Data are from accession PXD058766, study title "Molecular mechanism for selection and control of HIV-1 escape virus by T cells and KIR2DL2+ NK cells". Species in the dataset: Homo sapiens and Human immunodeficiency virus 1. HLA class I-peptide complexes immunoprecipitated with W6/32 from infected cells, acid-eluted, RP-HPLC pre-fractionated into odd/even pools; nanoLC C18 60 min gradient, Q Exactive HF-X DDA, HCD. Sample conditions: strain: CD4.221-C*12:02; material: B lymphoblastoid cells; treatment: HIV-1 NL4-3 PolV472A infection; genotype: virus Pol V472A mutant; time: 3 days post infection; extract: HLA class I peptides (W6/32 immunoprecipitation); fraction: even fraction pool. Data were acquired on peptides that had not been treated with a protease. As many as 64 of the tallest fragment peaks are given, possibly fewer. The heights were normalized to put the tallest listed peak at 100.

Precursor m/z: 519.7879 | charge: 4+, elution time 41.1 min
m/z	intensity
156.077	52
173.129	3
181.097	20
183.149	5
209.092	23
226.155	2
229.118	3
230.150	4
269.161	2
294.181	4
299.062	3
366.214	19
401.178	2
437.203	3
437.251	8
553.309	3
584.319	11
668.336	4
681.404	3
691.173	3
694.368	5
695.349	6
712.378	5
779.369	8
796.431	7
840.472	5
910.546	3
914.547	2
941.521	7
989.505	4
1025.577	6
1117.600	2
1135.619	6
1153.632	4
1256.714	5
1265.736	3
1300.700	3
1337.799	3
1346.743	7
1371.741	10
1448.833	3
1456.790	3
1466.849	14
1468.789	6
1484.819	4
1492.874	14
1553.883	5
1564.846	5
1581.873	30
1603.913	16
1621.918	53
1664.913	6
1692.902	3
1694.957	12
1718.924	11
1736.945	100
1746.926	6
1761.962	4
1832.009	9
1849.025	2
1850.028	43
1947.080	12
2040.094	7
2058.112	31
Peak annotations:
| m/z | ion |
|---|---|
| 156.077 | y1 |
| 269.161 | y2 |
| 366.214 | y3 |
| 437.251 | y4 |
| 584.319 | y5 |
| 712.378 | y6 |
| 840.472 | y7 |
| 941.521 | y8 |
| 1492.874 | y13 |
| 1621.918 | y14 |
| 1736.945 | y15 |
| 1850.028 | y16 |
| 1947.080 | y17 |
| 1135.619 | b10 |
| 695.349 | y6-NH3 |
| 1603.913 | y14-H2O |
| 1718.924 | y15-H2O |
| 1832.009 | y16-H2O |
| 209.092 | b2-H2O |
| 437.203 | b4-H2O |
| 779.369 | b7-H2O |
| 989.505 | b9-H2O |
| 1117.600 | b10-H2O |
| 1346.743 | b12-H2O |
| 1692.902 | b15-H2O |
| 229.118 | internal ID |
| 230.150 | internal KT |
| 401.178 | internal DER |
| 668.336 | internal PIDERG |
Hits:
1) EPIDERGPIKTKQFAPIH (99%)
Cleavages seen: 13 of 17
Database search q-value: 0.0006
Protein's organism: Homo sapiens
Precursor neutral mass: 2075.122 Da
Stretches of unproven order: R6-K10